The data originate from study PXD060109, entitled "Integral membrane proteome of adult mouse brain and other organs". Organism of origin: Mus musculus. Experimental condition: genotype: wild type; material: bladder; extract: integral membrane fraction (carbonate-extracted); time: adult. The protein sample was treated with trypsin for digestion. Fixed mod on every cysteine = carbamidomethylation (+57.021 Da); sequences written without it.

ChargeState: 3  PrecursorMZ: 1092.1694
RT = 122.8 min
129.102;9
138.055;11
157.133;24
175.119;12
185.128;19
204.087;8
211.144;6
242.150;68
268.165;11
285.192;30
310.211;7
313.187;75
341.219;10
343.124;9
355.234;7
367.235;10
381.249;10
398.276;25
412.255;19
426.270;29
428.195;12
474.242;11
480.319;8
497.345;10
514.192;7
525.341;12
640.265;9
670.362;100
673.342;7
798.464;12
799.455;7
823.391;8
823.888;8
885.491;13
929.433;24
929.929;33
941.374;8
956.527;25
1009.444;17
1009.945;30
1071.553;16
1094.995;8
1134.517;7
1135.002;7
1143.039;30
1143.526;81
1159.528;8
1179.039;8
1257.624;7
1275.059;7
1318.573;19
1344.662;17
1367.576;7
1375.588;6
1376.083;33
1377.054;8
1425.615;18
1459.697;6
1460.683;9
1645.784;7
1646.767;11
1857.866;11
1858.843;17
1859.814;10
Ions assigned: none made
Candidate: no peptide assigned
Neutral mass: 3273.486 Da